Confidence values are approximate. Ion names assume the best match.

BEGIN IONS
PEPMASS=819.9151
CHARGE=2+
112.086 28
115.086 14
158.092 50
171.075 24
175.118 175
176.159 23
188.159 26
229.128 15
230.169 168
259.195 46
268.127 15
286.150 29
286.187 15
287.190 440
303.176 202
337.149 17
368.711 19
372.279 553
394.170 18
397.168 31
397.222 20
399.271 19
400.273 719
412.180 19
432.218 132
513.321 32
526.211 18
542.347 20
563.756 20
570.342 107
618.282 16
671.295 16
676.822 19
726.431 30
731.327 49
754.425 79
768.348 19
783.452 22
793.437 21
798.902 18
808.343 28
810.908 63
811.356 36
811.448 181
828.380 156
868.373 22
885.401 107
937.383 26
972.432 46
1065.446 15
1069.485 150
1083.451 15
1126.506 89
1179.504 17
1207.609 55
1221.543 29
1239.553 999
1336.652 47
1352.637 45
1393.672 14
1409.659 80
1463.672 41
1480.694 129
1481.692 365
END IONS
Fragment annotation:
y1 +R	175.118
y3 +GA	303.176
y4 +E	432.218
y6 +GE	618.282
y7 +P(ox)	731.327
y8 +P	828.380
y9 +G	885.401
y10 +S	972.432
y11 +P	1069.485
y12 +G	1126.506
y12²⁺	563.756
y13 +P(ox)	1239.553
y14 +L	1352.637
y14²⁺	676.822
b1 +(tmt)-G	287.190
b2 +L	400.273
b3 +P(ox)	513.321
b4 +G	570.342
b6 +PS	754.425
b7 +G	811.448
b11	1207.609
b12 +E	1336.652
b13 +G	1393.672
y1-NH3	158.092
y2-NH3	229.128
y3-NH3	286.150
y8-NH3	811.356
y9-NH3	868.373
y13-H2O	1221.543
b7-H2O	793.437
a1	259.195
a2	372.279
a4	542.347
a6	726.431
a7	783.452
prec-H2O²⁺	810.908
P(ox)G internal	171.075
P(ox)GP internal	268.127
PP(ox)GE internal	397.168
P(ox)GPSG internal	412.180
PP(ox)GEE internal	526.211
immonium R-NH3	112.086
intact tag	230.169
Assignment: (tmt)-GLP(ox)GPSGPP(ox)GEEGAR, probability 90%
Mods: a TMT 6/10/11-plex tag on the N-terminus, oxidation on P3 and oxidation on P9; Elemental formula: C66[13C]4H112N19[15N]O25; Calculated monoisotopic mass: 1637.8212 Da; Precursor mass error: -3.4 ppm; Share of listed intensity explained: 84%; Backbone bonds with an ion: 13 of 14; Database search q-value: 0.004; Neutral mass: 1637.816 Da

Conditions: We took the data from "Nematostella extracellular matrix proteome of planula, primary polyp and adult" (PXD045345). The origin of the sample is Nematostella vectensis. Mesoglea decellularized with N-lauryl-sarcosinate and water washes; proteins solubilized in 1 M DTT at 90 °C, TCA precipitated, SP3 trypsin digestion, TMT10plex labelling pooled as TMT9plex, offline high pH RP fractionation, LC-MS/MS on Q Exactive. Proteolysis was carried out with trypsin. The experiment used Q Exactive as its mass spectrometer.